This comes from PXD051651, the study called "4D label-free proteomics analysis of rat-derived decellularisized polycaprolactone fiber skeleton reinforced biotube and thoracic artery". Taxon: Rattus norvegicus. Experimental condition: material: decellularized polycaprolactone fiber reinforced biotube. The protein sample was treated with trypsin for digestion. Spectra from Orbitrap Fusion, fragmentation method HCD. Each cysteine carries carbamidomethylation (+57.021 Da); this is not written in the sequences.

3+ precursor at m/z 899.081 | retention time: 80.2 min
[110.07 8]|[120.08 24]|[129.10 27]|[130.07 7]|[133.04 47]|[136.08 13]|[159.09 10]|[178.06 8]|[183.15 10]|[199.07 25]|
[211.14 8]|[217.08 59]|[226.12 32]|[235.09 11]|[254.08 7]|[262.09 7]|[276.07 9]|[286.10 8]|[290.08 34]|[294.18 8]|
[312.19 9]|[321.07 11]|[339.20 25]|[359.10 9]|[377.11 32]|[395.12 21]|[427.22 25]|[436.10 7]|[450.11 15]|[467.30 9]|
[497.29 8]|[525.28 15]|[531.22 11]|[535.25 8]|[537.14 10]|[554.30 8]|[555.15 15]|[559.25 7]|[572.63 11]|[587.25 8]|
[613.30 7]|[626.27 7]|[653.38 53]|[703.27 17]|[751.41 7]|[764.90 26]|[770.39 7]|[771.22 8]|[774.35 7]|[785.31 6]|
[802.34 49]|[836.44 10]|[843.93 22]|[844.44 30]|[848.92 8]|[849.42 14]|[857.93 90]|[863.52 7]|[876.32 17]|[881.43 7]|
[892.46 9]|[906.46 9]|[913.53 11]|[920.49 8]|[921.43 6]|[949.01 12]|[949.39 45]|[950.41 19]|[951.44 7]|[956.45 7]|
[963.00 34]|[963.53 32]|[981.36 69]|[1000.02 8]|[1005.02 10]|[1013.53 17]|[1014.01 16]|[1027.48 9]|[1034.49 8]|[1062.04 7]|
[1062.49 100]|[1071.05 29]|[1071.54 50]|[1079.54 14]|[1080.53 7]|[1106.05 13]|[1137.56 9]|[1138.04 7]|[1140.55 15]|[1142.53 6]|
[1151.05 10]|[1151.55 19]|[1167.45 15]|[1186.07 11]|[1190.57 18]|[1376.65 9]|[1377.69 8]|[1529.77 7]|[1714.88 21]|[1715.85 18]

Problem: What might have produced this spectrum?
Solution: YETHGDVFIKPQLWPLTDCCES
Estimated confidence: 99%
Alternatives: none

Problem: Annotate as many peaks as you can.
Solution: y2 = 235.09; y3 = 395.12; y4 = 555.15; y6 = 771.22; y8 = 981.36; y9 = 1167.45; y19++ = 1151.55; b4 = 531.22; b6 = 703.27; b7 = 802.34; b8 = 949.39; b9 = 1062.49; b10 = 1190.57; b13++ = 764.90; b14 = 1714.88; b14++ = 857.93; b15++ = 906.46; b16++ = 963.00; b17++ = 1013.53; b18++ = 1071.05; b19++ = 1151.05; y2-H2O = 217.08; y3-H2O = 377.11; y4-H2O = 537.14; b14-H2O++ = 848.92; b14-NH3++ = 849.42; b17-NH3++ = 1005.02; b18-H2O++ = 1062.04; b19-NH3++ = 1142.53; a9 = 1034.49; int PL-CO = 183.15; int PL = 211.14; int PQ = 226.12; int CE-CO = 262.09; int DC = 276.07; int CE = 290.08; int PLT-H2O = 294.18; int PLT = 312.19; int CC = 321.07; int PQL = 339.20; int PLTD = 427.22; int DCC = 436.10; int CCE = 450.11; int IKPQ = 467.30; int PQLW = 525.28; int PLTDC = 587.25; immonium H = 110.07; immonium F = 120.08; immonium C(cam) = 133.04; immonium Y = 136.08; immonium W = 159.09

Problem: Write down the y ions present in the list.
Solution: y2, y3, y4, y6, y8, y9 and y19.